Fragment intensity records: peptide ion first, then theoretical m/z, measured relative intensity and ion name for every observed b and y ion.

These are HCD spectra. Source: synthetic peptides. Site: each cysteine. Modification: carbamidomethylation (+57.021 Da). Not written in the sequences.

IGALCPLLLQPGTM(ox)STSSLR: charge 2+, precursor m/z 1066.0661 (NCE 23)
1) 175.119: 28 (y1)
2) 242.150: 25 (b3)
3) 288.203: 6 (y2)
4) 355.234: 28 (b4)
5) 375.235: 16 (y3)
6) 462.267: 27 (y4)
7) 515.265: 210 (b5)
8) 563.315: 6 (y5)
9) 612.317: 22 (b6)
10) 650.347: 24 (y6)
11) 725.401: 139 (b7)
12) 797.382: 17 (y7)
13) 808.937: 148 (y15²⁺)
14) 838.486: 291 (b8)
15) 888.953: 190 (y16²⁺)
16) 898.430: 5 (y8)
17) 945.495: 40 (y17²⁺)
18) 951.570: 283 (b9)
19) 955.451: 28 (y9)
20) 981.013: 15 (y18²⁺)
21) 1009.524: 19 (y19²⁺)
22) 1052.504: 999 (y10)
23) 1079.628: 552 (b10)
24) 1176.681: 7 (b11)
25) 1180.563: 359 (y11)
26) 1293.647: 217 (y12)
27) 1406.731: 65 (y13)
28) 1519.815: 7 (y14)
29) 1616.868: 158 (y15)

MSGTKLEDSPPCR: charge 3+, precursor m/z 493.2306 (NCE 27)
1) 175.119: 38 (y1)
2) 216.605: 5 (y3²⁺)
3) 219.080: 85 (b2)
4) 265.131: 191 (y4²⁺)
5) 308.647: 13 (y5²⁺)
6) 335.150: 9 (y2)
7) 377.149: 6 (b4)
8) 431.702: 10 (b8²⁺)
9) 432.202: 221 (y3)
10) 487.224: 22 (y8²⁺)
11) 529.255: 259 (y4)
12) 551.271: 69 (y9²⁺)
13) 601.795: 55 (y10²⁺)
14) 616.287: 186 (y5)
15) 630.306: 313 (y11²⁺)
16) 673.822: 999 (y12²⁺)
17) 747.371: 14 (b7)
18) 860.357: 101 (y7)
19) 862.398: 30 (b8)
20) 949.430: 50 (b9)
21) 973.441: 95 (y8)

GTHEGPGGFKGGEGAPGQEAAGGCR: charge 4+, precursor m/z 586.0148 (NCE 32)
1) 159.076: 33 (b2)
2) 175.119: 69 (y1)
3) 260.618: 33 (y5²⁺)
4) 296.135: 71 (b3)
5) 296.137: 71 (y6²⁺)
6) 392.171: 99 (y3)
7) 425.178: 108 (b4)
8) 449.193: 576 (y4)
9) 482.199: 87 (b5)
10) 501.232: 42 (y16³⁺)
11) 501.725: 175 (y10²⁺)
12) 520.230: 614 (y5)
13) 584.264: 124 (b19³⁺)
14) 591.267: 482 (y6)
15) 606.276: 47 (b13²⁺)
16) 634.786: 81 (b14²⁺)
17) 670.305: 999 (b15²⁺)
18) 693.295: 36 (b8)
19) 718.831: 47 (b16²⁺)
20) 720.309: 333 (y7)
21) 747.342: 154 (b17²⁺)
22) 811.371: 172 (b18²⁺)
23) 840.363: 105 (b9)
24) 848.368: 39 (y8)
25) 875.893: 107 (b19²⁺)
26) 905.389: 69 (y9)

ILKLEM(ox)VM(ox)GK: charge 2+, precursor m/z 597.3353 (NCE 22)
1) 147.113: 65 (y1)
2) 204.134: 77 (y2)
3) 227.175: 349 (b2)
4) 351.170: 43 (y3)
5) 355.270: 122 (b3)
6) 468.354: 158 (b4)
7) 484.251: 999 (y8²⁺)
8) 540.793: 313 (y9²⁺)
9) 726.316: 231 (y6)
10) 744.432: 38 (b6)
11) 839.400: 433 (y7)
12) 843.501: 52 (b7)
13) 967.495: 379 (y8)
14) 990.536: 78 (b8)

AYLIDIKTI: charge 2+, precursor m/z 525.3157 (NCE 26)
1) 132.102: 52 (y1)
2) 233.150: 97 (y2)
3) 235.108: 999 (b2)
4) 348.192: 540 (b3)
5) 351.723: 16 (y6²⁺)
6) 361.245: 211 (y3)
7) 408.265: 127 (y7²⁺)
8) 409.245: 5 (b7²⁺)
9) 461.276: 51 (b4)
10) 474.329: 191 (y4)
11) 489.797: 42 (y8²⁺)
12) 576.303: 65 (b5)
13) 589.356: 637 (y5)
14) 689.387: 38 (b6)
15) 702.440: 740 (y6)
16) 815.524: 641 (y7)
17) 817.482: 9 (b7)
18) 918.529: 56 (b8)
19) 978.587: 23 (y8)

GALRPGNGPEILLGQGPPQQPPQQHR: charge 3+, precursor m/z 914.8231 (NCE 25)
1) 175.119: 127 (y1)
2) 312.178: 131 (y2)
3) 381.704: 585 (y6²⁺)
4) 398.251: 109 (b4)
5) 440.236: 69 (y3)
6) 445.733: 26 (y7²⁺)
7) 475.246: 45 (b10²⁺)
8) 531.788: 160 (b11²⁺)
9) 558.289: 32 (y9²⁺)
10) 568.295: 16 (y4)
11) 588.330: 199 (b12²⁺)
12) 606.815: 999 (y10²⁺)
13) 635.326: 448 (y11²⁺)
14) 644.872: 147 (b13²⁺)
15) 665.348: 100 (y5)
16) 666.368: 41 (b7)
17) 673.383: 77 (b14²⁺)
18) 699.355: 51 (y12²⁺)
19) 727.866: 141 (y13²⁺)
20) 737.412: 88 (b15²⁺)
21) 762.401: 934 (y6)
22) 765.923: 325 (b16²⁺)
23) 784.408: 102 (y14²⁺)
24) 814.449: 65 (b17²⁺)
25) 840.950: 55 (y15²⁺)
26) 862.976: 26 (b18²⁺)
27) 890.459: 156 (y7)
28) 927.005: 83 (b19²⁺)
29) 949.485: 70 (b10)
30) 991.034: 472 (b20²⁺)
31) 1018.518: 20 (y8)
32) 1039.561: 45 (b21²⁺)
33) 1062.569: 147 (b11)
34) 1115.570: 185 (y9)
35) 1152.116: 30 (b23²⁺)
36) 1173.109: 81 (y22²⁺)
37) 1175.653: 141 (b12)
38) 1212.623: 285 (y10)
39) 1216.146: 48 (b24²⁺)
40) 1269.645: 164 (y11)
41) 1284.675: 86 (b25²⁺)
42) 1288.737: 133 (b13)
43) 1345.759: 88 (b14)
44) 1397.703: 20 (y12)
45) 1454.725: 160 (y13)
46) 1473.817: 232 (b15)
47) 1530.839: 295 (b16)
48) 1567.809: 30 (y14)
49) 1853.003: 17 (b19)
50) 1981.061: 79 (b20)

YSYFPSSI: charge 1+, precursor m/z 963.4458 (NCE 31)
1) 132.102: 23 (y1)
2) 219.134: 162 (y2)
3) 251.103: 154 (b2)
4) 306.166: 121 (y3)
5) 403.219: 999 (y4)
6) 414.166: 154 (b3)
7) 550.287: 190 (y5)
8) 561.234: 26 (b4)
9) 658.287: 9 (b5)

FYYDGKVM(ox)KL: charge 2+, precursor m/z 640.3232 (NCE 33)
1) 260.197: 185 (y2)
2) 311.139: 622 (b2)
3) 346.212: 35 (y6²⁺)
4) 403.726: 20 (y7²⁺)
5) 407.232: 225 (y3)
6) 474.202: 24 (b3)
7) 485.257: 191 (y8²⁺)
8) 506.301: 134 (y4)
9) 566.789: 179 (y9²⁺)
10) 634.396: 35 (y5)
11) 691.417: 423 (y6)
12) 806.444: 600 (y7)
13) 873.414: 87 (b7)
14) 969.507: 999 (y8)
15) 1132.571: 129 (y9)

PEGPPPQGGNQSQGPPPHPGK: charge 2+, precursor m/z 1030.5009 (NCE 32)
1) 284.124: 138 (b3)
2) 301.187: 485 (y3)
3) 381.177: 132 (b4)
4) 632.352: 220 (y6)
5) 703.341: 151 (b7)
6) 729.404: 263 (y7)
7) 786.426: 365 (y8)
8) 791.890: 131 (y16²⁺)
9) 840.416: 828 (y17²⁺)
10) 880.411: 274 (b18²⁺)
11) 888.942: 999 (y18²⁺)
12) 917.453: 645 (y19²⁺)
13) 1001.516: 130 (y10)
14) 1243.618: 147 (y12)
15) 1300.639: 158 (y13)
16) 1331.597: 114 (b14)
17) 1357.661: 387 (y14)
18) 1582.772: 539 (y16)
19) 1679.825: 505 (y17)
20) 1759.815: 147 (b18)

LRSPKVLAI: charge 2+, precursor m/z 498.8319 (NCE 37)
1) 132.102: 301 (y1)
2) 203.139: 455 (y2)
3) 270.192: 148 (b2)
4) 291.690: 200 (b5²⁺)
5) 316.223: 28 (y3)
6) 341.224: 423 (b6²⁺)
7) 357.224: 187 (b3)
8) 397.766: 319 (b7²⁺)
9) 433.285: 87 (b8²⁺)
10) 442.290: 95 (y8²⁺)
11) 454.277: 38 (b4)
12) 582.372: 999 (b5)
13) 640.439: 8 (y6)
14) 681.441: 617 (b6)
15) 727.471: 8 (y7)
16) 794.525: 210 (b7)
17) 865.562: 73 (b8)
18) 883.572: 50 (y8)

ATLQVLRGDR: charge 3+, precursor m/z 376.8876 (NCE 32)
1) 173.092: 131 (b2)
2) 175.119: 561 (y1)
3) 252.138: 26 (y4²⁺)
4) 290.146: 12 (y2)
5) 308.680: 76 (y5²⁺)
6) 347.167: 127 (y3)
7) 358.214: 203 (y6²⁺)
8) 414.235: 95 (b4)
9) 422.243: 673 (y7²⁺)
10) 478.785: 999 (y8²⁺)
11) 503.268: 6 (y4)
12) 529.309: 403 (y9²⁺)
13) 616.353: 9 (y5)
14) 715.421: 10 (y6)

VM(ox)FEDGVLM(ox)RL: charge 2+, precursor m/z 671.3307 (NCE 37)
1) 132.102: 75 (y1)
2) 247.111: 999 (b2)
3) 288.203: 155 (y2)
4) 394.180: 187 (b3)
5) 435.238: 119 (y3)
6) 548.323: 269 (y4)
7) 704.412: 613 (y6)
8) 819.439: 521 (y7)
9) 948.482: 519 (y8)
10) 1095.550: 768 (y9)

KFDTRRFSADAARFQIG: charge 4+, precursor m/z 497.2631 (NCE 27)
1) 189.123: 58 (y2)
2) 310.679: 5 (y5²⁺)
3) 391.198: 173 (b3)
4) 408.876: 24 (b10³⁺)
5) 432.555: 5 (b11³⁺)
6) 439.230: 88 (y8²⁺)
7) 498.936: 13 (y13³⁺)
8) 508.267: 22 (b13³⁺)
9) 532.618: 587 (y14³⁺)
10) 557.290: 39 (b14³⁺)
11) 570.961: 8 (y15³⁺)
12) 599.976: 999 (b15³⁺)
13) 612.810: 17 (b10²⁺)
14) 619.983: 79 (y16³⁺)
15) 637.671: 142 (b16³⁺)
16) 691.389: 8 (y6)
17) 762.426: 22 (y7)